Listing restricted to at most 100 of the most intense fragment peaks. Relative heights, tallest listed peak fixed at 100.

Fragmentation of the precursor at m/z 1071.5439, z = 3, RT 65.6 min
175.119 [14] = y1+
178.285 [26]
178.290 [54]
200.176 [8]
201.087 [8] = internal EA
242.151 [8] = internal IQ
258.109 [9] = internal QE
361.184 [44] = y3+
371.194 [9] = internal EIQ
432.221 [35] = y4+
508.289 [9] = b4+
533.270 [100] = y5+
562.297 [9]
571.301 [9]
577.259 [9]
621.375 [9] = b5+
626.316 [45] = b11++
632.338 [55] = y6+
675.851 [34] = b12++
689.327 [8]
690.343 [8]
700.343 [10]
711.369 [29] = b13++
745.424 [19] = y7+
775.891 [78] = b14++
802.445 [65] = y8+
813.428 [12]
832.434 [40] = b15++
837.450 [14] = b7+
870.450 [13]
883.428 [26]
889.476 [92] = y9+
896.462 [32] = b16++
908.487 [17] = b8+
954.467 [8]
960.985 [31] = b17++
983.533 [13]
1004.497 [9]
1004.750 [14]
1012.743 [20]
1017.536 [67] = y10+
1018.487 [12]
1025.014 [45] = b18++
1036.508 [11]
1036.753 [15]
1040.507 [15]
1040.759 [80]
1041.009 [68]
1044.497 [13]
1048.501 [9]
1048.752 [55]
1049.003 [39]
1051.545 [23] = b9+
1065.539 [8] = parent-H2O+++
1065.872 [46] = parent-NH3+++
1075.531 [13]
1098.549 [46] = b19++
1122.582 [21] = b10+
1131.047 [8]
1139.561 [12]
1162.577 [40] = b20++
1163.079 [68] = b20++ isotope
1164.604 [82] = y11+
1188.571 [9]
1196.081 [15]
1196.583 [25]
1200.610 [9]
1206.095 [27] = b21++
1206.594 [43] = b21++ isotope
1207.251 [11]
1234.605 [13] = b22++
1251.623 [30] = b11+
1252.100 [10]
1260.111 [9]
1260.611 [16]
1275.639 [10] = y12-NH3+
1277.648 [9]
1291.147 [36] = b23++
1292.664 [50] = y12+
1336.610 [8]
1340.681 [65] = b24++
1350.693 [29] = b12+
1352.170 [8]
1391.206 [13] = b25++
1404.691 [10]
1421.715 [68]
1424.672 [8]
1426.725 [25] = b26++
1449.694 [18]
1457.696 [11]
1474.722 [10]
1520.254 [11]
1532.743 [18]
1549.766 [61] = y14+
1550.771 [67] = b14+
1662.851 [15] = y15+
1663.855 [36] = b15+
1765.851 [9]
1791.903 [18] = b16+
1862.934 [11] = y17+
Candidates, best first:
- KHEIISEAE(+14.02)AEVAEIQEQFQSGLVTAGER: 0.90
Mods: methylation on E9
Elemental formula: C138H222N38O50
Calculated mass: 3211.5997 Da
Precursor mass error: +3.2 ppm
Matched intensity: 67%
Cleavages seen: 23 of 28
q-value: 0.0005
Taxon: Escherichia coli
Observed mass: 3211.610 Da

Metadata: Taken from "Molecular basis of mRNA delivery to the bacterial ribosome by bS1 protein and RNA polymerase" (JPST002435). The sample under study is from Escherichia coli. Proteins were subjected to digestion with trypsin. Which instrument and fragmentation? Orbitrap Fusion Lumos and HCD.